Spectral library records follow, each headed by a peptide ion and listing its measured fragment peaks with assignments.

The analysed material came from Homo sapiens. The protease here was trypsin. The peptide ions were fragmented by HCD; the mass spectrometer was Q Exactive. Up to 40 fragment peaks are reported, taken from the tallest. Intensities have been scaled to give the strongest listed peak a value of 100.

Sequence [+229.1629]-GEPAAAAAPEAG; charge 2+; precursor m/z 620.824
169.097	10	internal PA
175.119	11	?
199.108	68	internal EP-28
227.103	100	internal EP
230.170	56	intact tag
248.181	39	?
258.108	9	y3-18
287.192	16	b1
298.140	41	internal EPA
328.184	23	?
358.228	9	?
363.703	19	?
373.172	36	y4
374.223	11	?
376.276	20	?
388.239	19	a2
416.234	62	b2
473.328	12	?
486.290	16	?
493.298	9	?
521.293	27	?
526.811	9	?
532.285	11	?
556.328	12	a4
571.377	14	?
584.324	50	b4
589.804	9	?
599.372	18	?
627.367	15	a5
634.377	13	?
643.398	36	?
655.362	91	b5
698.404	13	a6
726.399	93	b6
769.441	15	a7
794.410	11	?
797.436	79	b7
840.481	10	a8
849.369	9	?
868.472	36	b8
Probability: 0.99

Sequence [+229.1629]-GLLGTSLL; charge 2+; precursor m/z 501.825
120.081	6	?
132.102	6	y1
133.086	8	?
149.071	5	?
153.066	9	?
158.093	5	?
171.076	9	?
173.129	13	?
184.072	5	?
210.087	10	?
226.119	25	?
230.170	32	intact tag
248.181	5	?
268.790	5	?
287.191	13	b1
291.322	6	?
313.716	6	?
328.049	6	?
372.280	27	a2
377.239	6	?
395.398	6	?
400.275	91	b2
484.756	6	?
485.365	10	a3
499.844	6	?
513.360	100	b3
528.881	6	?
544.782	7	?
552.645	8	?
556.090	7	?
570.381	63	b4
627.403	10	?
643.434	12	a5
653.417	24	b5-18
671.430	55	b5
722.442	8	?
730.469	16	a6
740.449	49	b6-18
758.461	42	b6
1000.424	7	?
Probability: 0.99

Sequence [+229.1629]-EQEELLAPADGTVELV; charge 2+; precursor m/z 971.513
141.102	5	internal AP-28
169.097	13	internal AP
197.129	6	?
201.124	4	internal TV
215.140	6	?
229.119	8	internal VE
230.171	19	intact tag
231.171	5	y2
240.135	5	internal APA
248.181	8	?
256.093	5	?
284.124	29	internal PAD
327.167	4	?
341.146	9	internal PADG
355.162	8	internal APAD
359.214	8	b1
376.276	6	?
396.188	4	?
406.173	5	?
414.199	6	?
424.183	36	?
429.724	5	?
442.194	9	internal PADGT
487.273	7	b2
495.220	3	?
495.257	5	?
523.252	9	?
616.315	16	b3
652.294	6	?
670.305	6	?
717.363	11	a4
745.358	64	b4
830.447	11	a5
857.442	5	?
858.442	87	b5
943.529	8	?
1024.551	4	b7-18
1042.564	100	b7
1325.676	5	b10
1465.738	4	b12-18
Probability: 0.99

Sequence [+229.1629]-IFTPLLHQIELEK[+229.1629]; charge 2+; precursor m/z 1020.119
138.055	9	?
188.159	7	?
211.144	6	internal PL
230.170	100	intact tag
248.181	9	?
266.125	9	internal HQ
315.260	36	a1
343.255	54	b1
376.276	34	y1
462.328	7	a2
490.323	45	b2
505.319	17	y2
547.344	12	?
563.376	15	a3
573.359	10	b3-18
589.346	10	internal PLLHQ
590.360	8	b8^2+
591.371	46	b3
618.403	21	y3
699.462	6	?
702.430	6	internal PLLHQI
711.420	6	b10^2+
724.936	6	y10^2+
747.447	20	y4
773.515	9	a5
801.507	31	b5
831.469	7	?
860.531	26	y5
886.597	8	a6
914.594	33	b6
971.563	10	y6-17
988.588	20	y6
998.109	8	?
1051.649	12	b7
1125.647	30	y7
1179.708	7	b8
1238.737	9	y8
1448.871	24	y10
1696.996	10	y12
1882.108	18	?
Probability: 0.99